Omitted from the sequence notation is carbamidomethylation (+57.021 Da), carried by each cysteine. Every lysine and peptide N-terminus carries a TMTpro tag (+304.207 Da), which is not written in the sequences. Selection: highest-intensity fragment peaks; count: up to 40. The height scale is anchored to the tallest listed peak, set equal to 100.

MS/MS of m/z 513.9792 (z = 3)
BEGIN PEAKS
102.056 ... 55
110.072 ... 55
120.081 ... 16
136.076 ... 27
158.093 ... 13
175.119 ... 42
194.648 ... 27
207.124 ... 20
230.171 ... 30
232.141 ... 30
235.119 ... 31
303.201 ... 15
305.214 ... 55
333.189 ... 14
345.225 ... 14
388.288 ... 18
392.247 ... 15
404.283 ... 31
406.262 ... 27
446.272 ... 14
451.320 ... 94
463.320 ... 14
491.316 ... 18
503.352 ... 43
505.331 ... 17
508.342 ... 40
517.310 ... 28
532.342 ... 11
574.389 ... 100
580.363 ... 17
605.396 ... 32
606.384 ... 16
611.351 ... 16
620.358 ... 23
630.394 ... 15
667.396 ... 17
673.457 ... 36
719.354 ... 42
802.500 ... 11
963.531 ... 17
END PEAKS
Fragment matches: 451.320 = y1 +K, 580.363 = y2 +E, 667.396 = y3 +S, 404.283 = b1 +V, 503.352 = b2 +V, 574.389 = b3 +A, 673.457 = b4 +V, 802.500 = b5 +E, 102.056 = imm E, 305.214 = cleaved tag
Candidates, best first: {"VVAVEASEK": "confident"}
Chemical formula: C56[13C]14H120N12[15N]4O21
Theoretical neutral mass: 1538.9165 Da
Mass error: -0.5 ppm
Matched intensity: 40%
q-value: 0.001
Observed mass: 1538.916 Da
Residues whose order the peaks leave open: none

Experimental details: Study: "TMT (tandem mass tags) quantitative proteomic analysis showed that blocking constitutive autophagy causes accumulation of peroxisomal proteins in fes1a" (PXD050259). The analysed material came from Arabidopsis thaliana. Sample details: material: seedlings; medium: MS solid medium. The enzyme used for digestion was trypsin. Spectra were recorded on Q Exactive HF using HCD fragmentation.